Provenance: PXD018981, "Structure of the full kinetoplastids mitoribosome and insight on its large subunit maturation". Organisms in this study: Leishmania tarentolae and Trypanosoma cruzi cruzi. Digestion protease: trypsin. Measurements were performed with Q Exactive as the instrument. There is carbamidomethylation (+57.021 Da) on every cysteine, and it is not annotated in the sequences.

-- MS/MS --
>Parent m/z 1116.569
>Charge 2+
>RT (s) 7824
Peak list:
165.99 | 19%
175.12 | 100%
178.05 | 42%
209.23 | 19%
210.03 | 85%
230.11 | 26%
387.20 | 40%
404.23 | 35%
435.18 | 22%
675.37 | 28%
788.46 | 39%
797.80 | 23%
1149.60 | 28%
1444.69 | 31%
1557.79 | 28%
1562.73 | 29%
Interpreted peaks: 175.12: y1, 230.11: a3, 387.20: y3-NH3, 404.23: y3, 675.37: y6, 788.46: y7, 1444.69: b13
Candidate: EAGVSLRELECAELATVTQR
Assignment confidence: tentative
Precursor neutral mass: 2231.123 Da